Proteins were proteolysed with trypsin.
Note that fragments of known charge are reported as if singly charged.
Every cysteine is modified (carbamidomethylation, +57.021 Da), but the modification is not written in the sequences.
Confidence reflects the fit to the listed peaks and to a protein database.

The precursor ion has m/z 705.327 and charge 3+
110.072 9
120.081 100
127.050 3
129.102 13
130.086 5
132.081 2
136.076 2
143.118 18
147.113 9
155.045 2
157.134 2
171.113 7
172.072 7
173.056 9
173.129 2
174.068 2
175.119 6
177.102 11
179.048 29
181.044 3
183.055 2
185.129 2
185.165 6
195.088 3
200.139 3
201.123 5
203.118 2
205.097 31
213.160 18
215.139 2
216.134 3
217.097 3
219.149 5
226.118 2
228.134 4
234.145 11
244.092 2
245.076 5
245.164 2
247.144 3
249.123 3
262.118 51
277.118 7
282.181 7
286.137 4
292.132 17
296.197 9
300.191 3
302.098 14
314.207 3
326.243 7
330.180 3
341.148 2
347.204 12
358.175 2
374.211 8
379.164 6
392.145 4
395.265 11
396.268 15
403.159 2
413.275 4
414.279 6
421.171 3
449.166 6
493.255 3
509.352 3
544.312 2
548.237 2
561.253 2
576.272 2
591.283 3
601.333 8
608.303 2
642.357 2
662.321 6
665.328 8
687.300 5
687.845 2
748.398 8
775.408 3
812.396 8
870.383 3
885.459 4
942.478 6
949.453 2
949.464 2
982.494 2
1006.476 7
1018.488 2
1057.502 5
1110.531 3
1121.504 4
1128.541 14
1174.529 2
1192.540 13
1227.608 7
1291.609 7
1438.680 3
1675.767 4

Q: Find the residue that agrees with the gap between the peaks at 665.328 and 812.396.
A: Between the peaks lies a gap of 147.068, matching phenylalanine (F), for which the residue mass is 147.068.

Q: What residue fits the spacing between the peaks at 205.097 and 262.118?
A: The step is 57.021; glycine (G) has residue mass 57.021 and matches it.

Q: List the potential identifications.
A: FGGLGDEFVADGHFGGGM[+15.9949]LSK
Estimated probability: 99%

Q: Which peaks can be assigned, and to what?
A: {"110.072": "Imm-H", "120.081": "Imm-F", "129.102": "y1-H2O", "130.086": "y1-NH3", "143.118": "internal GL-CO", "147.113": "y1", "171.113": "internal GL", "172.072": "internal GGG", "173.056": "internal GD", "173.129": "internal LS-CO", "177.102": "a2", "195.088": "internal GH", "201.123": "internal LS", "205.097": "b2", "216.134": "y2-H2O", "219.149": "internal FV-CO", "228.134": "internal GGL", "234.145": "y2", "244.092": "internal ADG", "245.076": "internal DE", "247.144": "internal FV", "249.123": "internal EF-CO", "262.118": "b3", "277.118": "internal EF", "286.137": "internal LGD", "302.098": "internal GDE", "392.145": "internal DEF", "449.166": "internal GDEF", "544.312": "y6-CH4SO", "561.253": "y11++", "591.283": "y6-NH3", "601.333": "y7-CH4SO", "608.303": "y6", "665.328": "y7", "748.398": "y8-CH4SO", "812.396": "y8", "870.383": "y17++", "885.459": "y9-CH4SO", "942.478": "y10-CH4SO", "949.453": "y9", "1006.476": "y10", "1057.502": "y11-CH4SO", "1121.504": "y11", "1128.541": "y12-CH4SO", "1174.529": "y12-H2O", "1192.540": "y12", "1227.608": "y13-CH4SO", "1291.609": "y13", "1438.680": "y14", "1675.767": "y17-CH4SO"}